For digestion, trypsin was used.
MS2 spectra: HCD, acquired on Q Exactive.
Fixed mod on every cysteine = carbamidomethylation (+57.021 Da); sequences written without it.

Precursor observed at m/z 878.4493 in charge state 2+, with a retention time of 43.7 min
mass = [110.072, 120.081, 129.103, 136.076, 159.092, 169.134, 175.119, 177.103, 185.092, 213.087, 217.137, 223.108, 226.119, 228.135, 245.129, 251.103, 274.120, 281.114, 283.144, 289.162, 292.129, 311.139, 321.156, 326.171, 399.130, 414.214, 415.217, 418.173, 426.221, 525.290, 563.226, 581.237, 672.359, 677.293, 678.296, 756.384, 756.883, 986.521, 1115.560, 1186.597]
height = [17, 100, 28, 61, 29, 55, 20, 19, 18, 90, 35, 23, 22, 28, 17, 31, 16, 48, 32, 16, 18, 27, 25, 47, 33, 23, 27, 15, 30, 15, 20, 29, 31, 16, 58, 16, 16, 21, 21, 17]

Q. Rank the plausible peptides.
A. LMPDLAESNIFVHNR [99%]

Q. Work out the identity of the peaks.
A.
110.07 → immonium H
120.08 → immonium F
175.12 → y1+
217.14 → a2+
245.13 → b2+
289.16 → y2+
326.17 → PDL internal
426.22 → y3+
525.29 → y4+
672.36 → y5+
756.38 → y13++
756.88 → y13++ iso1
986.52 → y8+
1115.56 → y9+
1186.60 → y10+

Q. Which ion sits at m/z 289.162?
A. The peak at m/z 289.162 is y2+: the last 2 residues (NR), charge 1+.

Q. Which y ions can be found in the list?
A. y1, y2, y3, y4, y5, y8, y9, y10 and y13.

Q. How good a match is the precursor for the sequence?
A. The error is +3.8 ppm, given a calculated m/z of 878.4460.

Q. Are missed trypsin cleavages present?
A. No, none.